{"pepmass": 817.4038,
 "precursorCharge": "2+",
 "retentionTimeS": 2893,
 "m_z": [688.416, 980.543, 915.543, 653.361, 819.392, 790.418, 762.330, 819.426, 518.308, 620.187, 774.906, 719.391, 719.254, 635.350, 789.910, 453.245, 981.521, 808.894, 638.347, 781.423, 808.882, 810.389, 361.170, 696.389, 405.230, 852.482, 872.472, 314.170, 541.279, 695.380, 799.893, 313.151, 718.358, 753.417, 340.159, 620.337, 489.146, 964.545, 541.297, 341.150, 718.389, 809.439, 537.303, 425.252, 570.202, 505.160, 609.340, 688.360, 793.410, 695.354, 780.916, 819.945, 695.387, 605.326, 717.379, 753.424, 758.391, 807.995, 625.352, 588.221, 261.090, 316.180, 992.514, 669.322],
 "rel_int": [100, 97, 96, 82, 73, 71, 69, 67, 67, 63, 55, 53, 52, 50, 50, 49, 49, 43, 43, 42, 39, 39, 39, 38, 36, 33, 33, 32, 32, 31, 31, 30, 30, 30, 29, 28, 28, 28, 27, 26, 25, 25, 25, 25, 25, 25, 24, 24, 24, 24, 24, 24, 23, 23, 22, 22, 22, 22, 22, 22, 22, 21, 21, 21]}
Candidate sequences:
#1 MEEDDVVQGIIVMR (confident, 99%)
Modified residues: none
Calculated monoisotopic mass: 1632.7851 Da
Precursor error: +4.8 ppm
Share of listed intensity explained: 23%
Cleavages seen: 7 of 13
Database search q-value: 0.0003
Stretches of unproven order: M1-E2, E3-D4, V7-Q8, G9-I10, V12-R14
Peak labels:
m/z 261.090: b2
m/z 314.170: internal-DVV
m/z 405.230: y3
m/z 489.146: internal-EEDD
m/z 505.160: b4
m/z 518.308: y4
m/z 620.187: b5
m/z 688.416: y6
m/z 719.254: b6
m/z 808.882: p-NH3²⁺
m/z 915.543: y8

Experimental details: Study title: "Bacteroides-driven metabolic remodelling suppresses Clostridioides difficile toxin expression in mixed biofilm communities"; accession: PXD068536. This one is from Phocaeicola dorei CL02T00C15. Sample conditions: strain: CL02T00C15; medium: SAB+ broth. Enzyme used for proteolysis: trypsin. The mass spectrometer was timsTOF Pro.